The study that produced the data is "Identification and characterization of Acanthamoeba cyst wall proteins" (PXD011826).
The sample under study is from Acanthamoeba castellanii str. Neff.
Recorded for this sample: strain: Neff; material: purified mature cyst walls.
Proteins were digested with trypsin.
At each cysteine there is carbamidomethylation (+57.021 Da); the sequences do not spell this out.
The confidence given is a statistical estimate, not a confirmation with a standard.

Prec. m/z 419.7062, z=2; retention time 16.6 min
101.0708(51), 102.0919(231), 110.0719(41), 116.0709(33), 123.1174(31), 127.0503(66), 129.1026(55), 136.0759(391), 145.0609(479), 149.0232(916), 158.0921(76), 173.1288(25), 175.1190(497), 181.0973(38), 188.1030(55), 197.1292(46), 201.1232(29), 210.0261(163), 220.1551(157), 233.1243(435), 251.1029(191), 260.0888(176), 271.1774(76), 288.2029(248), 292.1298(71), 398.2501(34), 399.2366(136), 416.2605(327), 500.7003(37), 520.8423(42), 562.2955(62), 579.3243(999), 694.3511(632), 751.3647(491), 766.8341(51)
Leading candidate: SGDYQLR
Confidence in the match: high
Molecular formula: C35H55N11O13 | Cleavages seen: 5 of 6 | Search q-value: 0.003 | Species: Acanthamoeba castellanii | Neutral mass: 837.398 Da | Order not fixed by the main ion series: S1-G2
Annotated peaks: 175.12 -> y1; 288.20 -> y2; 416.26 -> y3; 579.32 -> y4; 694.35 -> y5; 145.06 -> b2; 260.09 -> b3; 158.09 -> y1-NH3; 271.18 -> y2-NH3; 398.25 -> y3-H2O; 399.24 -> y3-NH3; 562.30 -> y4-NH3; 127.05 -> b2-H2O; 292.13 -> int YQ; 101.07 -> imm(Q); 136.08 -> imm(Y)